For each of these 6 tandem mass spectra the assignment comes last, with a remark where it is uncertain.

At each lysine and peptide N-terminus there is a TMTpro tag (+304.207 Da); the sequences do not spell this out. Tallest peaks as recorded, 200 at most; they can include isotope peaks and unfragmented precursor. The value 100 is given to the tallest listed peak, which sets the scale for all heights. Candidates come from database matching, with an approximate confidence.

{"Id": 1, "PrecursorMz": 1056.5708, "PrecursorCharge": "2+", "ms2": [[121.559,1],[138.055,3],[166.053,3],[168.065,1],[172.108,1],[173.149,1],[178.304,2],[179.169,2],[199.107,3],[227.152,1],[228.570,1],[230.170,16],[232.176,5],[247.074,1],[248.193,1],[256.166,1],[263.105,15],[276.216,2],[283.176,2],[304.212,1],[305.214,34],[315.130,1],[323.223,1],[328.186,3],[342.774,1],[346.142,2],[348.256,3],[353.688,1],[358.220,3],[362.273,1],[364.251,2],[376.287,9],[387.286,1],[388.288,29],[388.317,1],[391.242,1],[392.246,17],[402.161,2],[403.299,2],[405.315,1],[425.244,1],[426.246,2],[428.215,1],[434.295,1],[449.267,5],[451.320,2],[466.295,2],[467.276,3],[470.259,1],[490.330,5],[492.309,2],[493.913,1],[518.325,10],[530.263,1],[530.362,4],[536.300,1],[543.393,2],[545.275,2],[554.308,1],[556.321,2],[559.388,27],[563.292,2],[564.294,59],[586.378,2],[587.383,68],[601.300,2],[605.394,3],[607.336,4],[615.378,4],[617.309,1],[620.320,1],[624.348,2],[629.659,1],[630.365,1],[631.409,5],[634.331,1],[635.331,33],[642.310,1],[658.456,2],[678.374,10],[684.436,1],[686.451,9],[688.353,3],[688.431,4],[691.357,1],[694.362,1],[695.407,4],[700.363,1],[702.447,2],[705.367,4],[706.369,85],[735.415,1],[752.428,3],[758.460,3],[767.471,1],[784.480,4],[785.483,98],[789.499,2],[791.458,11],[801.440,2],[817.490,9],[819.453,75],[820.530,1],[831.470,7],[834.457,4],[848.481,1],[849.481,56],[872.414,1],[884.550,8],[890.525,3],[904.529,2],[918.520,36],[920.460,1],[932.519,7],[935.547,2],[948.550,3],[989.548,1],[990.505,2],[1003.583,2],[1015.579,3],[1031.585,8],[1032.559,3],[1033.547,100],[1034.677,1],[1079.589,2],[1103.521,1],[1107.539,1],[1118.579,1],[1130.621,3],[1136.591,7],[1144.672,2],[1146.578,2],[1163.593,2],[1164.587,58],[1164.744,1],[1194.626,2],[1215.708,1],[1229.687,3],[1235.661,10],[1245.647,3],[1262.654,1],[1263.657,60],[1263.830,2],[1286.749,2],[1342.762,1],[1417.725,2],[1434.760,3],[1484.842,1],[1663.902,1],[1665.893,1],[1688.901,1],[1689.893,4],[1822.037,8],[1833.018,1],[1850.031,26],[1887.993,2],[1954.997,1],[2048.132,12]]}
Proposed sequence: SGDAAIVDMVPGKPM(+15.99), 0.60; or SGDAAIVDMVPGKP(+15.99)M, 0.35
Protein match: Elongation factor 1-alpha 1 (Eef1a1, P10126); Precursor neutral mass: 2111.127 Da
Interpreted peaks for the leading candidate: 166.053 y1+ | 199.107 y2-CH4SO+ | 247.074 internal DM | 256.166 internal AAI | 263.105 y2+ | 305.214 intact tag | 315.130 internal GDAA | 328.186 internal IVD | 346.142 internal VDM | 364.251 a1+ | 392.246 b1+ | 449.267 b2+ | 490.330 internal GK | 530.362 internal KP | 536.300 a3+ | 564.294 b3+ | 587.383 internal PGK | 607.336 a4+ | 631.409 y3-CH4SO+ | 635.331 b4+ | 678.374 a5+ | 684.436 internal PGKP | 686.451 internal VPGK | 688.353 b5-H2O+ | 688.431 y4-CH4SO+ | 695.407 y3+ | 706.369 b5+ | 752.428 y4+ | 785.483 y5-CH4SO+ | 791.458 a6+ | 801.440 b6-H2O+ | 819.453 b6+ | 849.481 y5+ | 884.550 y6-CH4SO+ | 890.525 a7+ | 918.520 b7+ | 948.550 y6+ | 1033.547 b8+ | 1079.589 y7+ | 1130.621 y8-CH4SO+ | 1136.591 a9+ | 1146.578 b9-H2O+ | 1164.587 b9+ | 1194.626 y8+ | 1229.687 y9-CH4SO+ | 1235.661 a10+ | 1245.647 b10-H2O+ | 1263.657 b10+ | 1342.762 y10-CH4SO+ | 1417.725 b12+ | 1484.842 y12-CH4SO+ | 1822.037 a13+ | 1833.018 b13-NH3+ | 1850.031 b13+

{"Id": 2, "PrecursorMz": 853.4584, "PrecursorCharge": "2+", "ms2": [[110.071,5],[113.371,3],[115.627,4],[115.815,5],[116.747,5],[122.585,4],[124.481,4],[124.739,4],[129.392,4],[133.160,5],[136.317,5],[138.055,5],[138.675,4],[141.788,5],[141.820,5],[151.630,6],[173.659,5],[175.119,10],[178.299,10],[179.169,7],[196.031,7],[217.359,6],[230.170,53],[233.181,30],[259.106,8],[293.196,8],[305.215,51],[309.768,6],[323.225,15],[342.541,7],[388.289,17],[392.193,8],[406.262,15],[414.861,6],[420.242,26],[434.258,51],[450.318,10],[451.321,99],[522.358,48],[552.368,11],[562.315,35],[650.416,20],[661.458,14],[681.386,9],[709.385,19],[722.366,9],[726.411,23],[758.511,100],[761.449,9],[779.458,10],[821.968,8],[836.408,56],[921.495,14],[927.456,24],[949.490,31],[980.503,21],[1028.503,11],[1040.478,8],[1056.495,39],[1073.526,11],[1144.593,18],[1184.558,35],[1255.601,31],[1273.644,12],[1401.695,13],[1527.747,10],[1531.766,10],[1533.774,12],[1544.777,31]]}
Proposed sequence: EQFW(+31.99)EQAK, 0.90
Molecular formula: C65[13C]14H118N14[15N]4O23; Precursor error: +3.2 ppm; Bond coverage: 7 of 7; Protein match: Drebrin (Dbn1, Q9QXS6); Precursor neutral mass: 1704.902 Da; Residues the ladder does not order: none
Interpreted peaks: 305.215 intact tag | 406.262 a1+ | 434.258 b1+ | 451.321 y1+ | 522.358 y2+ | 562.315 b2+ | 650.416 y3+ | 681.386 a3+ | 709.385 b3+ | 761.449 y4-H2O+ | 779.458 y4+ | 927.456 b4+ | 980.503 y5-NH3+ | 1028.503 a5+ | 1056.495 b5+ | 1144.593 y6+ | 1184.558 b6+ | 1255.601 b7+

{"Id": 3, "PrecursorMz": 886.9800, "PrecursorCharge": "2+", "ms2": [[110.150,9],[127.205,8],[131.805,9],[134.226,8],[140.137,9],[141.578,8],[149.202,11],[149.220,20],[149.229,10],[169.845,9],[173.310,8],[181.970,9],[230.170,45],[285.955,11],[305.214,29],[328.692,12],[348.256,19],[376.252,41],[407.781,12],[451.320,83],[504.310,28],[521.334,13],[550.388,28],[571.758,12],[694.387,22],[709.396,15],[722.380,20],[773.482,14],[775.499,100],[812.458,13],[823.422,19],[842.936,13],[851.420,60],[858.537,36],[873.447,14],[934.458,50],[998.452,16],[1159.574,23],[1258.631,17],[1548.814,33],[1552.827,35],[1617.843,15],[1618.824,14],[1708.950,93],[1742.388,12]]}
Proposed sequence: AQW(+31.99)EM(+15.99)PQVK, 0.90
Molecular formula: C66[13C]14H127N15[15N]4O23S; Precursor error: +1.7 ppm; Bond coverage: 7 of 8; Protein match: Ryanodine receptor 1 (Ryr1, E9PZQ0); Precursor neutral mass: 1771.945 Da; Residues the ladder does not order: P6-Q7
Interpreted peaks: 305.214 intact tag | 348.256 a1+ | 376.252 b1+ | 451.320 y1+ | 504.310 b2+ | 550.388 y2+ | 694.387 a3+ | 722.380 b3+ | 775.499 y4+ | 823.422 a4+ | 851.420 b4+ | 858.537 y5-CH4SO+ | 934.458 b5-CH4SO+ | 998.452 b5+ | 1159.574 b7-CH4SO+ | 1258.631 b8-CH4SO+

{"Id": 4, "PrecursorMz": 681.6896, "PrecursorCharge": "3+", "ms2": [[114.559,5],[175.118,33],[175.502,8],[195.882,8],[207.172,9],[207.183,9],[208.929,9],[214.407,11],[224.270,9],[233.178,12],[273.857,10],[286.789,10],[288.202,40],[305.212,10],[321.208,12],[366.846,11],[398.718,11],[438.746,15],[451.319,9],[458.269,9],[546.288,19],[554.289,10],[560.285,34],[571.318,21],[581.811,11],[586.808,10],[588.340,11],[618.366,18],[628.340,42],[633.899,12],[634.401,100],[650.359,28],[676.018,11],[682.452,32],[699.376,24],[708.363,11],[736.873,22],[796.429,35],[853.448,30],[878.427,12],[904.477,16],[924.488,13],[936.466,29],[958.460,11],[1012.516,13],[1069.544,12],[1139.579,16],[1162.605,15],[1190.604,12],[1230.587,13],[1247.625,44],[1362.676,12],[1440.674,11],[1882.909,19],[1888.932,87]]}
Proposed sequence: RGSP(+15.99)GEAGSAGPAGP(+15.99)P(+15.99)GLR, 0.70
Precursor neutral mass: 2042.047 Da
Interpreted peaks: 175.118 y1+ | 288.202 y2+ | 305.212 intact tag | 398.718 y8++ | 458.269 y4+ | 554.289 y5-NH3+ | 560.285 b9++ | 571.318 y5+ | 588.340 b3-NH3+ | 628.340 y6+ | 676.018 precursor-NH3+++ | 699.376 y7+ | 708.363 b13++ | 736.873 b14++ | 796.429 y8+ | 853.448 y9+ | 878.427 b17++ | 904.477 b6+ | 924.488 y10+ | 1139.579 y13+ | 1162.605 a10+ | 1190.604 b10+ | 1230.587 b11-NH3+ | 1247.625 b11+

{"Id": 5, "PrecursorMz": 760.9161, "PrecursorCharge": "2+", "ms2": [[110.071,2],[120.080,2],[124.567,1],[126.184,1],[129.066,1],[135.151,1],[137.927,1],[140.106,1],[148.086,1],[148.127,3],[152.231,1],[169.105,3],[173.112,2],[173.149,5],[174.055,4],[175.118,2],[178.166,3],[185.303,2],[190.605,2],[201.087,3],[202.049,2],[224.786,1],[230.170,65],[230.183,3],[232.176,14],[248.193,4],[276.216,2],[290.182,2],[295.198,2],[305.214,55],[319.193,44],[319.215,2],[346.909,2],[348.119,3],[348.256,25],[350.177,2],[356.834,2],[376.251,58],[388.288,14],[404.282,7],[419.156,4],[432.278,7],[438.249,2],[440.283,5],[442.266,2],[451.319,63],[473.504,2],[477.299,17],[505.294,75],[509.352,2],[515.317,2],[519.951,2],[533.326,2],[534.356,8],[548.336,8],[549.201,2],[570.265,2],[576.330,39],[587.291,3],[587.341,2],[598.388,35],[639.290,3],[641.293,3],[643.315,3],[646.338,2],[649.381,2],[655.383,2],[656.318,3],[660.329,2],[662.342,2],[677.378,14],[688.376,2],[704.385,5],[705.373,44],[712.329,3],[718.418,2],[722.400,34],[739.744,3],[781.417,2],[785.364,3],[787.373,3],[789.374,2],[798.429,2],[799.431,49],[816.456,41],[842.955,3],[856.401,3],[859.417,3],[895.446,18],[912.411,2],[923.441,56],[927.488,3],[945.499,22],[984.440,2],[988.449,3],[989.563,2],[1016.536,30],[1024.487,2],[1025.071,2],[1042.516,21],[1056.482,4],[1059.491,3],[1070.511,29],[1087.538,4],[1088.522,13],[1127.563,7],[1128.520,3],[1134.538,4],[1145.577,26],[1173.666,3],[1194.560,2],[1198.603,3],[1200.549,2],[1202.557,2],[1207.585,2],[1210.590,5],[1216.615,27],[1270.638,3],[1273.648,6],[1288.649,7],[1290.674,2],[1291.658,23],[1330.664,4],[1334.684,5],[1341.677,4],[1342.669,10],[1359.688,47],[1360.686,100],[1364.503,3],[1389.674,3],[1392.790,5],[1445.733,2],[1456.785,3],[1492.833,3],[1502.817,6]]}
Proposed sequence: AEAEW(+31.99)FK, 0.90
Molecular formula: C58[13C]14H107N11[15N]4O20; Precursor error: +0.6 ppm; Bond coverage: 6 of 6; Protein match: Titin (Ttn, A2ASS6); Precursor neutral mass: 1519.818 Da; Residues the ladder does not order: none
Interpreted peaks: 120.080 immonium F | 135.151 reporter ion | 201.087 internal EA | 305.214 intact tag | 348.119 internal EW(+31.99) | 348.256 a1+ | 376.251 b1+ | 419.156 internal AEW(+31.99) | 451.319 y1+ | 477.299 a2+ | 505.294 b2+ | 548.336 a3+ | 576.330 b3+ | 598.388 y2+ | 677.378 a4+ | 705.373 b4+ | 799.431 y3-NH3+ | 816.456 y3+ | 895.446 a5+ | 923.441 b5+ | 927.488 y4-H2O+ | 945.499 y4+ | 1016.536 y5+ | 1042.516 a6+ | 1070.511 b6+ | 1127.563 y6-H2O+ | 1145.577 y6+

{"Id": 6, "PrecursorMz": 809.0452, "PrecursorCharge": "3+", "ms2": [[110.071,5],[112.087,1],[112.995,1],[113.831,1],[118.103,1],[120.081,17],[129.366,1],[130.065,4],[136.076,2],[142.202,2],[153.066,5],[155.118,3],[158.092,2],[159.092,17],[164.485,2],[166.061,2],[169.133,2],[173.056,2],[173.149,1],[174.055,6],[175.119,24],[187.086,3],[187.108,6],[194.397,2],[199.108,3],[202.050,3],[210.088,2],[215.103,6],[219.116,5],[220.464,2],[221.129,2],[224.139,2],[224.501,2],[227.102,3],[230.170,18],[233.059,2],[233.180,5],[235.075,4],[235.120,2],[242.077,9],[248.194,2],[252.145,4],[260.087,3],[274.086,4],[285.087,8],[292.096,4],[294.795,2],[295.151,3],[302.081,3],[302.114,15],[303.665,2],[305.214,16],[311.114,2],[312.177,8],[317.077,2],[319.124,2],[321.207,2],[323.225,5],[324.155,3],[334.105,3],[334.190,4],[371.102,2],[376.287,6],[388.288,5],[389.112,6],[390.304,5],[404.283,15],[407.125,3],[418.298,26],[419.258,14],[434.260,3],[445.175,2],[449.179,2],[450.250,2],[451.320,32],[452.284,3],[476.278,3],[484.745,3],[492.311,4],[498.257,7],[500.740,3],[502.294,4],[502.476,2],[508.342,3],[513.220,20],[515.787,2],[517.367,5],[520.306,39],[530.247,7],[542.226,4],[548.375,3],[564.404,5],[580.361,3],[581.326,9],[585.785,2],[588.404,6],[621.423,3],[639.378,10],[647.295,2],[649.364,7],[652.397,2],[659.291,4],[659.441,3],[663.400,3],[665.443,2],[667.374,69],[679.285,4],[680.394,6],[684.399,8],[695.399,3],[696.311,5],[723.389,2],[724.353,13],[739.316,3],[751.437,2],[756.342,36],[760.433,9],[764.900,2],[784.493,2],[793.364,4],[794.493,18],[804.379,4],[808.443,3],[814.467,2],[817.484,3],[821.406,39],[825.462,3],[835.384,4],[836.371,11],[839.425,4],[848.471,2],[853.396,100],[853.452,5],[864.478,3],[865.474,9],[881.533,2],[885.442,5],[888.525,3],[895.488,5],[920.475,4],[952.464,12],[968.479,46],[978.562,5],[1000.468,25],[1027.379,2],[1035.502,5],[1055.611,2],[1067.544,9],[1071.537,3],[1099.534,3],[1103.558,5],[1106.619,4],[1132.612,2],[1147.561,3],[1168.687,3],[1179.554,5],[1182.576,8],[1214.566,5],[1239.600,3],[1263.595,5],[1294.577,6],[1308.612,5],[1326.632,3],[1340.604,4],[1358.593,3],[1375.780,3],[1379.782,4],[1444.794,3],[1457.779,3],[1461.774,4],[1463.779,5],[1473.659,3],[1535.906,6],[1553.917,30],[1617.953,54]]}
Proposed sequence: NTFWDVDGSM(+15.99)VPPEW(+31.99)HR, 0.90
Molecular formula: C102[13C]7H154N26[15N]2O33S; Precursor error: +0.3 ppm; Bond coverage: 16 of 16; Protein match: NADH dehydrogenase [ubiquinone] 1 alpha subcomplex subunit 12 (Ndufa12, Q7TMF3); Precursor neutral mass: 2424.114 Da; Residues the ladder does not order: none
Interpreted peaks: 110.071 immonium H | 112.087 immonium R-NH3 | 120.081 immonium F | 158.092 y1-NH3+ | 159.092 immonium W | 173.056 internal DG | 175.119 y1+ | 187.108 internal DV-CO | 199.108 internal PE-CO | 215.103 internal DV | 227.102 internal PE | 235.075 internal SM(+15.99) | 242.077 internal DGS-H2O | 260.087 internal DGS | 274.086 internal GSM(+15.99)-H2O | 292.096 internal GSM(+15.99) | 295.151 y2-NH3+ | 302.114 internal WD | 305.214 intact tag | 312.177 y2+ | 324.155 internal PPE | 407.125 internal DGSM(+15.99) | 419.258 b1+ | 445.175 internal PEW(+31.99) | 449.179 internal FWD | 492.311 a2+ | 502.294 b2-H2O+ | 513.220 y3-NH3+ | 520.306 b2+ | 530.247 y3+ | 542.226 internal PPEW(+31.99) | 639.378 a3+ | 649.364 b3-H2O+ | 659.291 y4+ | 667.374 b3+ | 679.285 internal PPEW(+31.99)H | 739.316 y5-NH3+ | 756.342 y5+ | 825.462 a4+ | 835.384 y6-H2O+ | 836.371 y6-NH3+ | 853.396 y6+ | 853.452 b4+ | 952.464 y7+ | 968.479 b5+ | 1035.502 y8-CH4SO+ | 1067.544 b6+ | 1179.554 y10-CH4SO+ | 1182.576 b7+ | 1239.600 b8+ | 1294.577 y11-CH4SO+ | 1308.612 b9-H2O+ | 1326.632 b9+ | 1473.659 b10+

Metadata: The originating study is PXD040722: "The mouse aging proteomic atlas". Derived from Mus musculus. Protease for the digest: trypsin. The instrument in this experiment was Orbitrap Fusion Lumos.